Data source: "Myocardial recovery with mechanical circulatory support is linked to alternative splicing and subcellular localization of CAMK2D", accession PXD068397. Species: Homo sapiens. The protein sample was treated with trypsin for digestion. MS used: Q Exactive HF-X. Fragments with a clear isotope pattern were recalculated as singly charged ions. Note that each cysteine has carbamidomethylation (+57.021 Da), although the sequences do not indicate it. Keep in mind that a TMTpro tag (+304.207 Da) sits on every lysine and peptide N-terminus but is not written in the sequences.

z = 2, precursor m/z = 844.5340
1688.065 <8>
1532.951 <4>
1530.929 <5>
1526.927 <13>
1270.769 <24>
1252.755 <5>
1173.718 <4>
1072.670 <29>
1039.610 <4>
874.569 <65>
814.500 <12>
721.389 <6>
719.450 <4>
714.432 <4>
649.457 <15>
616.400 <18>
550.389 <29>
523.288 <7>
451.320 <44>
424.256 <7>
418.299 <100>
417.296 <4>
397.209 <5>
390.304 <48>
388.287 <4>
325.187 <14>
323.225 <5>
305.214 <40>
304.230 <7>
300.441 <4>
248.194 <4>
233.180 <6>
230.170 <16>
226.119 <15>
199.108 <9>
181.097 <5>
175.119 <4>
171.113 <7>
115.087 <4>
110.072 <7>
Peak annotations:
mz,ion
418.299,b1
874.569,y5
390.304,a1
451.320,y1
305.214,cleaved tag
1072.670,y7
550.389,y2
1270.769,y9
616.400,b3
649.457,y3
226.119,internal PQ
325.187,internal PQV
814.500,b5
199.108,internal PT
1688.065,p
523.288,internal PTPQV
171.113,internal PT-CO
424.256,internal PQVV
181.097,internal PT-H2O
1252.755,y9-H2O
397.209,internal PTPT
1173.718,y8
1039.610,b7
Candidate: LPTPTPQVVK
Confidence: 0.99
Modifications: only the fixed ones
Monoisotopic mass: 1687.0529 Da
Share of listed intensity explained: 84%
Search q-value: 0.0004
Protein: Isoform 4 of Microtubule-associated protein 4 (MAP4, P27816-4)
Residues: 50-59
Protein's organism: Homo sapiens
Neutral mass: 1687.053 Da
Residues the ladder does not order: P4-T5, P6-Q7